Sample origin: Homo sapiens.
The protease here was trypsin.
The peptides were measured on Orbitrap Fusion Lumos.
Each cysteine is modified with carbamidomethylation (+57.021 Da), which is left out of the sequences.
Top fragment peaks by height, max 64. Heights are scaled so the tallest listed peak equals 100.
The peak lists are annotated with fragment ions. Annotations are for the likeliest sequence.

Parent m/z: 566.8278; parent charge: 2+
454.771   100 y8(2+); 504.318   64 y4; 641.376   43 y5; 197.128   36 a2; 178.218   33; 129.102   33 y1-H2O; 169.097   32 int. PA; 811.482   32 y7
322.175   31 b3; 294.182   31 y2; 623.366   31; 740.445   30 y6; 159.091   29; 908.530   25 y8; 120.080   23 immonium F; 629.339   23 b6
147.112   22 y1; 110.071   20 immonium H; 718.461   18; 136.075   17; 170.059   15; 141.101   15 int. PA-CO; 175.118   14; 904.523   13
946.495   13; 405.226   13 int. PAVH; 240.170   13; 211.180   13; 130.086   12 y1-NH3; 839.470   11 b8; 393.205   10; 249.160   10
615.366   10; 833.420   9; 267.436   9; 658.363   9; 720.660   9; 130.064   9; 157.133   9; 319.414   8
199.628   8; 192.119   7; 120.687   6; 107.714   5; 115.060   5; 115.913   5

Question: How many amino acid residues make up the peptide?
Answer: The peptide is 10 residues long.

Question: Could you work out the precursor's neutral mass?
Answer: Neutral mass: 1131.641 Da; formula: (m/z − 1.00728) × 2.

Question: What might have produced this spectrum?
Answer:
#1 (-17.03)-QLPAVHPIFK, confident, 99%